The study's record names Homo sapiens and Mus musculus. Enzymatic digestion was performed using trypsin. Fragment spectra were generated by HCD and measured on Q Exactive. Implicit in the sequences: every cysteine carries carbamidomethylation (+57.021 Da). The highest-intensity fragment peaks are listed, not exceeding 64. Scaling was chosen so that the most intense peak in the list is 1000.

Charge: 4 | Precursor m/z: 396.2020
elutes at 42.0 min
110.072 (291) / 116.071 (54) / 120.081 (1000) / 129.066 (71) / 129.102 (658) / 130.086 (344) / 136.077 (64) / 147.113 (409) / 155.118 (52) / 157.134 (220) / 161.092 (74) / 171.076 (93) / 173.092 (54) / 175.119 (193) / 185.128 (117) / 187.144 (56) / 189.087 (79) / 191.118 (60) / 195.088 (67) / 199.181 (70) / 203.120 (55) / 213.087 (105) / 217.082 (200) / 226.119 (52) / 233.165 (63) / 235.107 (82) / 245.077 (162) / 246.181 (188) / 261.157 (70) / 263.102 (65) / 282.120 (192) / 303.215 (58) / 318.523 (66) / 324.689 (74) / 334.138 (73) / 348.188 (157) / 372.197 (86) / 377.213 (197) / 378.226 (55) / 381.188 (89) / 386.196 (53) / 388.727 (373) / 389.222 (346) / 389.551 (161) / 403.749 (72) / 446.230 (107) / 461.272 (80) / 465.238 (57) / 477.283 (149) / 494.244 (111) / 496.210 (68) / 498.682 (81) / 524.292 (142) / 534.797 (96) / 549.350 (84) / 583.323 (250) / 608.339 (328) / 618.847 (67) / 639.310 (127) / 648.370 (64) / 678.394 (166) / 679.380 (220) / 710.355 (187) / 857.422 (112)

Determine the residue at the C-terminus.
Arginine, written R.

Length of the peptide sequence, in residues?
13 residues.

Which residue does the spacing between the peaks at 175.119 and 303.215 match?
The residue matching the gap of 128.096 is lysine (K), residue mass 128.095.

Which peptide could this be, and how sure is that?
TDEAPDFKEFVKR [99%]

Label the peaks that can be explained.
175.119 y1 +R, 303.215 y2 +K, 549.350 y4 +FV, 678.394 y5 +E, 403.749 y6^2 +K, 477.283 y7^2 +F, 318.523 y7^3, 534.797 y8^2 +D, 583.323 y9^2 +P, 389.222 y9^3, 618.847 y10^2 +A, 217.082 b2 +TD, 496.210 b5-18, 189.087 a2, 120.081 immonium F

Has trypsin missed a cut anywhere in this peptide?
n = 2; after K8 and K12.

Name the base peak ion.
At m/z 120.081 the ion is immonium F, which denotes the immonium ion of phenylalanine.

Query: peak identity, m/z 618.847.
For m/z 618.847, the assignment is y10^2: the last 10 residues (APDFKEFVKR), charge 2+.